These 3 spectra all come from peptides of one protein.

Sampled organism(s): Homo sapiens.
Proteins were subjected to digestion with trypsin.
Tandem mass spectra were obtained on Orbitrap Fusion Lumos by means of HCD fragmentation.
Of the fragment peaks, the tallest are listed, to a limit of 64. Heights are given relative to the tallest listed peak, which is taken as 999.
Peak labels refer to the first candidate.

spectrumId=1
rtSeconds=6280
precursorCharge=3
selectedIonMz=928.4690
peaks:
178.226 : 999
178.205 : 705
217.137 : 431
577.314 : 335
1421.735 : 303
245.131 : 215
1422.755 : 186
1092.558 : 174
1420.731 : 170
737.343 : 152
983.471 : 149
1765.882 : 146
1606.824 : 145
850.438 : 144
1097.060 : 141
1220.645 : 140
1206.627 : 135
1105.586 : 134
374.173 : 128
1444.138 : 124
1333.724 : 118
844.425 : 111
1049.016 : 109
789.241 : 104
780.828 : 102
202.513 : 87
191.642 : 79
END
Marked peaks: y4 577.314, y5 +C(cam) 737.343, y6 +L 850.438, y7 +K(gg) 1092.558, y8 +Q 1220.645, y9 +L 1333.724, y10 +S 1420.731, y12 +SV 1606.824, y17^2 1049.016, b2 +ML 245.131, b3 +E 374.173, y16-NH3^2 983.471, y18-NH3^2 1097.060, a2 217.137
Interpretation: MLESLLNSMSASVSLQK(gg)LC(cam)PWFK
Posterior probability: 99%

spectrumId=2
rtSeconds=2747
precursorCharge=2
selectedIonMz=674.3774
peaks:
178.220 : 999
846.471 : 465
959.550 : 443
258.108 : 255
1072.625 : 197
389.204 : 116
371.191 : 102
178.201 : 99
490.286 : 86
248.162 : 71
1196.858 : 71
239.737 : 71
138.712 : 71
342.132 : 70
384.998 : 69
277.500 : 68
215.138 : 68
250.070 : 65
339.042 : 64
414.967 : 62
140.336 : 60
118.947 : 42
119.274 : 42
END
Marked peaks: y2 +TK 248.162, y4 +EI 490.286, y6 +NK(gg) 846.471, y7 +I 959.550, y8 +L 1072.625, b4 389.204, b3-H2O 258.108, b4-H2O 371.191, internal TL 215.138
Interpretation: SSTLINK(gg)EITK
Posterior probability: 99%

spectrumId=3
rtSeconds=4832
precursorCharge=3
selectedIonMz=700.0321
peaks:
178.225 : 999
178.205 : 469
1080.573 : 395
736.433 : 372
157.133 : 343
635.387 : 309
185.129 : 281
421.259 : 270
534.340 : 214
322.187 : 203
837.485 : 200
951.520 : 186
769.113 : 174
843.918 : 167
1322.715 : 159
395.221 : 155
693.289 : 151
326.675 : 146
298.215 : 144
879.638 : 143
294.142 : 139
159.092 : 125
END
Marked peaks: y2 +FR 322.187, y3 +V 421.259, y4 +I 534.340, y5 +T 635.387, y6 +T 736.433, y7 +T 837.485, y8 +N 951.520, y9 +E 1080.573, y10 +K(gg) 1322.715, b2 +LA 185.129, b3 +L 298.215, a2 157.133
Interpretation: LALSDFEK(gg)ENTTTIVFR
Posterior probability: 99%

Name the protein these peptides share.
Kinetochore-associated protein 1 (KNTC1, P50748).